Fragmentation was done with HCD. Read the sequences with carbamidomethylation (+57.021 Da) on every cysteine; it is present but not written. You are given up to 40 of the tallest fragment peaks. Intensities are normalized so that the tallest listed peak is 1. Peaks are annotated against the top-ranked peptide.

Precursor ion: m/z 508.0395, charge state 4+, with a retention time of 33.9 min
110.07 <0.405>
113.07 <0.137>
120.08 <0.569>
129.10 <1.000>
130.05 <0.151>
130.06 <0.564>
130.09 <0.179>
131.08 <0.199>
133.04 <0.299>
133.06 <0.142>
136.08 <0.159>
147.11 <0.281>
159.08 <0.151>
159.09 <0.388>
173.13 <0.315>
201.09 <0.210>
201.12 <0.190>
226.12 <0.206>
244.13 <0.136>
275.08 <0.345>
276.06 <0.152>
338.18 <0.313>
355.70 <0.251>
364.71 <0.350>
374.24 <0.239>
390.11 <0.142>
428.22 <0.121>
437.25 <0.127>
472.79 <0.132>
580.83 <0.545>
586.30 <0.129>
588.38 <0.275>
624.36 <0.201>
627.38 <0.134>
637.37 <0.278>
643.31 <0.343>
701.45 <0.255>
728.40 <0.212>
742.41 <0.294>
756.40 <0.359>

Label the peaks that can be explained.
y1 147.11; y4 374.24; y6 588.38; y7 701.45; y9²⁺ 472.79; y11²⁺ 580.83; y12²⁺ 637.37; y18³⁺ 624.36; b2 159.08; b6 586.30; b7 643.31; b8 756.40; y1-H2O 129.10; y1-NH3 130.09; a2 131.08; a8 728.40; internal GRVD 428.22

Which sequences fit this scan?
GTGRVDGILSEDKLTIGGIK (confidence 99%)